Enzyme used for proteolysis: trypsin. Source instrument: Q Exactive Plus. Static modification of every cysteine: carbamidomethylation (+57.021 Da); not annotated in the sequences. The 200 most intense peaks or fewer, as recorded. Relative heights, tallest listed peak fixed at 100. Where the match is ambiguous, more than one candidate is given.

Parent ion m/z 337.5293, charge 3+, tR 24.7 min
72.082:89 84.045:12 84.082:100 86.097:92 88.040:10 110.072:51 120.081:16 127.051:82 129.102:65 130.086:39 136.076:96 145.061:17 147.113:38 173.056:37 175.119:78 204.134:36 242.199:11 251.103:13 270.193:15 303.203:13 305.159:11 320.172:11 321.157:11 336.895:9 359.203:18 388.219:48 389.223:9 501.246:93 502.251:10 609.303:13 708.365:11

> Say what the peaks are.
147.113 is y1, 204.134 is y2, 303.203 is y3, 270.193 is b2, 305.159 is b5++, 129.102 is y1-H2O, 130.086 is y1-NH3, 242.199 is a2, 72.082 is imm V, 84.082 is imm K-NH3, 86.097 is imm L/I, 88.040 is imm D, 110.072 is imm H

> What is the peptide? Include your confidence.
RLHDSVVGK (0.99)

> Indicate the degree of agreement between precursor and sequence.
Calculated m/z 337.5296 implies an error of -0.8 ppm.

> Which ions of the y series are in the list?
y1, y2 and y3.